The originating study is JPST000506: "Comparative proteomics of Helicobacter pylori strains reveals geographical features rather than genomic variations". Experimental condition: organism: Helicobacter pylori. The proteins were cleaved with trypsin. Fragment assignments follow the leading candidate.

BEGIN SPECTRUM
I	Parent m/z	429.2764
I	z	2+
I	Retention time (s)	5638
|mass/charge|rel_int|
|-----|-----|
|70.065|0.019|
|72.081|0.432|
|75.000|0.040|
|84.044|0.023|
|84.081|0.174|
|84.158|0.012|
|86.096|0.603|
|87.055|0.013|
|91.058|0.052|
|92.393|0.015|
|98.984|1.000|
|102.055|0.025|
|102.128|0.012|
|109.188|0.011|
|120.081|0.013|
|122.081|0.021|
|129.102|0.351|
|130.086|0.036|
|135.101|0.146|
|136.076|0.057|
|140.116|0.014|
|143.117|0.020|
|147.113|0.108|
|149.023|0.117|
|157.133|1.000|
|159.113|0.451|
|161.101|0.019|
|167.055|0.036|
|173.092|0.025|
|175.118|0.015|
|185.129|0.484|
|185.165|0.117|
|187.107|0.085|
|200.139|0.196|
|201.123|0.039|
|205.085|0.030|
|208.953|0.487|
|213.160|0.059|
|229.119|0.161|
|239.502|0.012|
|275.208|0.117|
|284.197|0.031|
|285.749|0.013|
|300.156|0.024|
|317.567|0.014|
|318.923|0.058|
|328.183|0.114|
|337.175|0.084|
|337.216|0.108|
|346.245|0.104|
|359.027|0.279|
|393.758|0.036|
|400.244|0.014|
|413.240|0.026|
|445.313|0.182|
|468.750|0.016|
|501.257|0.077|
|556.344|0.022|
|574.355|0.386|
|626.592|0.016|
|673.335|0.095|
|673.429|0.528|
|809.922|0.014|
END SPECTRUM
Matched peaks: {"y1 +K": 147.11, "y2 +K": 275.21, "y3 +A": 346.25, "y4 +V": 445.31, "y5 +E": 574.36, "y6 +V": 673.43, "y6^2": 337.22, "y7^2 +L": 393.76, "b2 +AL": 185.13, "b3 +V": 284.20, "b4 +E": 413.24, "y1-18": 129.10, "y1-17": 130.09, "y5-18": 556.34, "a2": 157.13, "int. LV-28": 185.17, "int. AK": 200.14, "int. VE-28": 201.12, "int. LV": 213.16, "int. VE": 229.12, "int. EVA": 300.16, "immonium V": 72.08, "immonium E-18": 84.04, "immonium K-17": 84.08, "immonium L/I": 86.10, "immonium E": 102.06}
Likeliest peptide: ALVEVAKK
Posterior probability: 99%
Other possibilities: none
Modifications: none
Error: +0.1 ppm
Intensity explained: 60%
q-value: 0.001
Precursor neutral mass: 856.538 Da
Order not fixed by the main ion series: none